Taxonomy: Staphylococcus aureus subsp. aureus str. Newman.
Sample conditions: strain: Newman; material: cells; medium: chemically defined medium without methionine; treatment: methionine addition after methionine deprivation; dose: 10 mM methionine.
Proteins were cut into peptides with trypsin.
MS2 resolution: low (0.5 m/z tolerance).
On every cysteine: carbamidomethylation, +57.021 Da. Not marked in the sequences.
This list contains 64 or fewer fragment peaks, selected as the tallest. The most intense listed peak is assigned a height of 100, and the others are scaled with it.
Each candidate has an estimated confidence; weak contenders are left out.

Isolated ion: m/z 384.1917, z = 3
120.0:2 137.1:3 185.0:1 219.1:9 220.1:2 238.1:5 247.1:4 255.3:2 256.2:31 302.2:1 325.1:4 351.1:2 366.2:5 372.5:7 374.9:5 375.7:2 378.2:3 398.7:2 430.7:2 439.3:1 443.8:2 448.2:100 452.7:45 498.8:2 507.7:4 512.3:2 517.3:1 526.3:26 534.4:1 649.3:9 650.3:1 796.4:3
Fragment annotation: y2 (256.2), y7^2 (452.7), y8^2 (526.3), b2 (247.1), b7^2 (448.2), y1-18 (137.1), y2-18 (238.1), y7-18^2 (443.8), b3-18 (366.2), a2 (219.1), immonium F (120.0)
Hits:
1. VFHR[Label:13C(6)15N(4)]DDDTK[Label:13C(6)15N(2)] | 99%
Intensity explained: 80%
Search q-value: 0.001
Precursor neutral mass: 1149.553 Da
Order not shown by the fragments: H3-D7, T8-K9